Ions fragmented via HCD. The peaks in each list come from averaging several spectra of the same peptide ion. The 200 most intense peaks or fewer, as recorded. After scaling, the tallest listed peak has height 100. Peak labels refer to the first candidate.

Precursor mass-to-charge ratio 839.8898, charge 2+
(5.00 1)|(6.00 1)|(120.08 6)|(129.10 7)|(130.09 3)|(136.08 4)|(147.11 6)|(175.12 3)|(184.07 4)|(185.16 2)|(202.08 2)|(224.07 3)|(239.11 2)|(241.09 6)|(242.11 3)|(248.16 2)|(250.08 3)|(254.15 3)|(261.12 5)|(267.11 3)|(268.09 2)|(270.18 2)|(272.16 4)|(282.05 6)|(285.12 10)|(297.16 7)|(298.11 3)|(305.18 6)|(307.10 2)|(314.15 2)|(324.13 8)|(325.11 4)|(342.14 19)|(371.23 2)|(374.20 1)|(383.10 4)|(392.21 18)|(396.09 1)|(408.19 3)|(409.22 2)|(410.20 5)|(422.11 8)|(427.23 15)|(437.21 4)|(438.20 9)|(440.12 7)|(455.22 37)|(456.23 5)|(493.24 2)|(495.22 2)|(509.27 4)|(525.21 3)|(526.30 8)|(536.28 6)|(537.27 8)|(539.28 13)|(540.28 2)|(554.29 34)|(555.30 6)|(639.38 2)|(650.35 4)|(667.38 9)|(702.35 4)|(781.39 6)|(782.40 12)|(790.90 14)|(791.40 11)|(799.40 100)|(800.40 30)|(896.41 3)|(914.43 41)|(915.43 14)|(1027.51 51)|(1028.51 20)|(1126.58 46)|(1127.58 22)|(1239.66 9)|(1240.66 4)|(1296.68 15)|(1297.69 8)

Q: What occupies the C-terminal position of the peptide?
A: Lysine, i.e. K.

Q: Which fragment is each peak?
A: 147.11 y1, 248.16 y2, 305.18 y3, 392.21 y4, 539.28 y5, 702.35 y6, 799.40 y7, 914.43 y8, 1027.51 y9, 1126.58 y10, 1239.66 y11, 1296.68 y12, 282.05 b2, 383.10 b3, 440.12 b4, 129.10 y1-H2O, 130.09 y1-NH3, 374.20 y4-H2O, 781.39 y7-H2O, 896.41 y8-H2O, 184.07 b2-H3PO4, 285.12 b3-H3PO4, 342.14 b4-H3PO4, 422.11 b4-H2O, 455.22 b5-H3PO4, 554.29 b6-H3PO4, 667.38 b7-H3PO4, 782.40 b8-H3PO4, 790.90 parent-H3PO4++, 254.15 internal TGL-H2O, 261.12 internal PY, 270.18 internal GLV, 272.16 internal TGL, 371.23 internal TGLV, 408.19 internal PYF, 495.22 internal PYFS, 120.08 F immonium, 136.08 Y immonium, 456.23 b5-H3PO4 iso1, 540.28 y5 iso1, 555.30 b6-H3PO4 iso1, 791.40 parent-H3PO4++ iso1, 800.40 y7 iso1, 915.43 y8 iso1, 1028.51 y9 iso1, 1127.58 y10 iso1, 1240.66 y11 iso1, 1297.69 y12 iso1

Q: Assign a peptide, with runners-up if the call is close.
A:
  S(ph)NTGLVIDPYFSGTK - 0.95

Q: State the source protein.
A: Glycerol kinase (glpK, P0A6F3), residues 127 to 141.

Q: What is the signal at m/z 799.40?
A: You are looking at y7 at m/z 799.40, which corresponds to the last 7 residues (PYFSGTK), charge 1+.

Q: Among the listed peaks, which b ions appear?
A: b2, b3 and b4.

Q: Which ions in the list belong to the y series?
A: y1, y2, y3, y4, y5, y6, y7, y8, y9, y10, y11 and y12.